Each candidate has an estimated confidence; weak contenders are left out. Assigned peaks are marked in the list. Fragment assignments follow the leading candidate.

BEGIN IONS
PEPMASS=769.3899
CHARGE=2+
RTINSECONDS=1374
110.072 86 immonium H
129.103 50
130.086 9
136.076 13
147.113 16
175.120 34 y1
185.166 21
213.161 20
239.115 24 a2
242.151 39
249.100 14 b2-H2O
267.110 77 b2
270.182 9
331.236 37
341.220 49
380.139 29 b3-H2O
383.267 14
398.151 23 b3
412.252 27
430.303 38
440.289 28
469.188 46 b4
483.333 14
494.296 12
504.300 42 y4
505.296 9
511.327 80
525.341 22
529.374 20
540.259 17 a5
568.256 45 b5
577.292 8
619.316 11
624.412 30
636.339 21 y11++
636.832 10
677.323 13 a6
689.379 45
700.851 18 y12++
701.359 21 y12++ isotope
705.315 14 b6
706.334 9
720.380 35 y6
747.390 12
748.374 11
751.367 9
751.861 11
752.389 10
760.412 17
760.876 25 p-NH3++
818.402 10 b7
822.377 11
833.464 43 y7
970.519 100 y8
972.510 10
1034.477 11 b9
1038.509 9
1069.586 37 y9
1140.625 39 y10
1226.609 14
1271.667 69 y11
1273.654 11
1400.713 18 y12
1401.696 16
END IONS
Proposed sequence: HEMAVHLTDVMVR
Estimated confidence: 99%
Modifications: none | Explained intensity: 54% | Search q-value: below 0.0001 | Protein match: Glycerol-3-phosphate dehydrogenase (DVU_3132, Q726H6) | Location: 477-489 | Species: Nitratidesulfovibrio vulgaris | Neutral mass: 1536.765 Da | Residues the ladder does not order: T8-D9, V10-V12

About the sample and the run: The study's record names Nitratidesulfovibrio vulgaris str. Hildenborough and Methanococcus maripaludis S2. Sample conditions: material: whole cells; medium: CCMA medium, anaerobic, 37 °C; time: stationary phase. The protease here was trypsin. Spectra were acquired by HCD fragmentation; the instrument was Orbitrap Exploris 480.